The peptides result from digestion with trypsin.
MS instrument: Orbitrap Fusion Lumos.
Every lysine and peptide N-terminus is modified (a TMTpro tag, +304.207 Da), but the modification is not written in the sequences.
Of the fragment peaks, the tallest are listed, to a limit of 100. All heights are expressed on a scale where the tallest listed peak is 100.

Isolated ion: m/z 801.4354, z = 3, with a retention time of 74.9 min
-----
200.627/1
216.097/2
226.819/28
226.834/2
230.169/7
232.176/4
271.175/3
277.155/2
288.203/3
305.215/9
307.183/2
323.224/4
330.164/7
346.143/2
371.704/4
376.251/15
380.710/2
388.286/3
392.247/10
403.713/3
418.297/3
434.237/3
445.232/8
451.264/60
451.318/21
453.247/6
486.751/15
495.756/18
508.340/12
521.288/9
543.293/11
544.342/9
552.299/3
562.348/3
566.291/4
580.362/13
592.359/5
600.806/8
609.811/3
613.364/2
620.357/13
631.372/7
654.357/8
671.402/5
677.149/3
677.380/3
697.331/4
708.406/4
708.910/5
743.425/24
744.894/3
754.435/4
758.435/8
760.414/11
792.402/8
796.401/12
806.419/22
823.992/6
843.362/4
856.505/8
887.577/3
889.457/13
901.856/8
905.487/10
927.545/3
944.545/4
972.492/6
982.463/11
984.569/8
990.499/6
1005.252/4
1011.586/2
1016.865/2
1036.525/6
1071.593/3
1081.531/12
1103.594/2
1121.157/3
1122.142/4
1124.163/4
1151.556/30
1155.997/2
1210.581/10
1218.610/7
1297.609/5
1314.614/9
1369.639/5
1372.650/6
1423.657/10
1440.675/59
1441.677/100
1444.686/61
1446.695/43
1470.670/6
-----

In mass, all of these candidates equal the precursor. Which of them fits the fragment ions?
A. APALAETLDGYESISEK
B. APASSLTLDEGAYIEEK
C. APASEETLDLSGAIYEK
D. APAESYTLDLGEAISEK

The peptide is APASEETLDLSGAIYEK (C). Matching the b and y ions to the spectrum gives 4 for A, 5 for B, 15 for C and 5 for D.

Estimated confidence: 0.99
Peak assignments:
451.318 → y1
580.362 → y2
743.425 → y3
856.505 → y4
927.545 → y5
984.569 → y6
1071.593 → y7
376.251 → b1
544.342 → b3
631.372 → b4
760.414 → b5
889.457 → b6
990.499 → b7
1103.594 → b8
1218.610 → b9
562.348 → y2-H2O
613.364 → b4-H2O
972.492 → b7-H2O
305.215 → whole tag